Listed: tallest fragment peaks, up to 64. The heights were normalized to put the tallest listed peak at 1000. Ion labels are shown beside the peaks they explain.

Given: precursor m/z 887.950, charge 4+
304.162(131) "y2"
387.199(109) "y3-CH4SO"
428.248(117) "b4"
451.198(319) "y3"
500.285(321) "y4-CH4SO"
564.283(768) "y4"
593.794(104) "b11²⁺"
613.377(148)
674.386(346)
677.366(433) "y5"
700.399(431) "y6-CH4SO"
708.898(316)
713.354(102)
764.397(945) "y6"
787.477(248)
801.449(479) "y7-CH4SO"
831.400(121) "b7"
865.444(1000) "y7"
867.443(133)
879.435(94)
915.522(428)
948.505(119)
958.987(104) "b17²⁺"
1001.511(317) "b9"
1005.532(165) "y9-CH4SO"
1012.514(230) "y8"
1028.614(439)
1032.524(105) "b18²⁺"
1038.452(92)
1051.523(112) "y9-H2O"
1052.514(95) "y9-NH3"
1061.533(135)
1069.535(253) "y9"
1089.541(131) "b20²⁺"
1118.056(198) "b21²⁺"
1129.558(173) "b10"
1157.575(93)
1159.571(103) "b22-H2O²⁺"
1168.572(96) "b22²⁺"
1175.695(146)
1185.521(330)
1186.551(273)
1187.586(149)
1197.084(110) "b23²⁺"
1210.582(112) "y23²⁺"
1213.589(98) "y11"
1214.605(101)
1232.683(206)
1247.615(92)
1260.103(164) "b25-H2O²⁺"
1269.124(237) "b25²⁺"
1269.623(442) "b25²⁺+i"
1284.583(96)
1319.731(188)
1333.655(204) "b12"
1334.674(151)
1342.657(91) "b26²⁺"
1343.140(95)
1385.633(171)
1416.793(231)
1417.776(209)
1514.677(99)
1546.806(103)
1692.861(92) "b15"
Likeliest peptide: KLADQC(+71.04)TGLQGFLVFHSFGGGTGSGFTSLLM(+15.99)ER, less likely, 35%

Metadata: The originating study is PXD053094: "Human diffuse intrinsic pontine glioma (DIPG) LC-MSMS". The sample was obtained from Homo sapiens. Proteins were proteolysed with trypsin. Spectra were acquired by HCD fragmentation; the instrument was Q Exactive HF.